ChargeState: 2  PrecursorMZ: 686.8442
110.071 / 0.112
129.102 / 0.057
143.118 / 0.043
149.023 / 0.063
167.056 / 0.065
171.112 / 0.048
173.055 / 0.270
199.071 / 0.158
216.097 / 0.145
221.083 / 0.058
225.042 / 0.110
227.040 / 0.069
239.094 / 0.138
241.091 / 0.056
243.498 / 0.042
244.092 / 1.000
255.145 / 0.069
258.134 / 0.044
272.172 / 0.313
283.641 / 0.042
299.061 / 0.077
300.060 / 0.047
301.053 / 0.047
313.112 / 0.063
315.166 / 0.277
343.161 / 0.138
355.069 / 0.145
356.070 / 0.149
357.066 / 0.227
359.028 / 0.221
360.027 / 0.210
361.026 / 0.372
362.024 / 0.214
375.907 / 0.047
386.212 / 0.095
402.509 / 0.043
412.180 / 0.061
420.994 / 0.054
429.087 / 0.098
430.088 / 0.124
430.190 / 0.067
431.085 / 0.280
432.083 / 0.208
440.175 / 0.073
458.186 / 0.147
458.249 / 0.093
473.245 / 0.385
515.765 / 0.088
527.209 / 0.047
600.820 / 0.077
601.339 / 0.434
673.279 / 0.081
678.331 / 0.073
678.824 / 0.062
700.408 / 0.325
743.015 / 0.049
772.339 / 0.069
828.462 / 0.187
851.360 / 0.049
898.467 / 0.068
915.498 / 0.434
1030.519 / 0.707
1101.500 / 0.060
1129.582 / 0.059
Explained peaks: AV-CO internal = 143.118; AV internal = 171.112; b2 = 173.055; a3 = 216.097; b3 = 244.092; y2-NH3 = 255.145; y2 = 272.172; a4 = 315.166; b4 = 343.161; y3 = 386.212; a5 = 430.190; b5-H2O = 440.175; b5 = 458.186; y8²⁺ = 458.249; y4 = 473.245; y9²⁺ = 515.765; b6-H2O = 527.209; y11²⁺ = 600.820; y5 = 601.339; b7 = 673.279; parent-NH3²⁺ = 678.331; y6 = 700.408; b8 = 772.339; y7 = 828.462; y8-NH3 = 898.467; y8 = 915.498; y9 = 1030.519; b11 = 1101.500; y10 = 1129.582
Proposed peptide: N[+0.9840]GAVDSQVKSNPR
Probability correct: 0.99
Close rivals: -
Modifications: deamidation on N1 | Calculated mass: 1371.6743 Da | Share of listed intensity explained: 60% | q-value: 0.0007 | Precursor neutral mass: 1371.674 Da

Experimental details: Material from Arabidopsis thaliana was analysed. The protease used was trypsin. Data acquired on Q Exactive.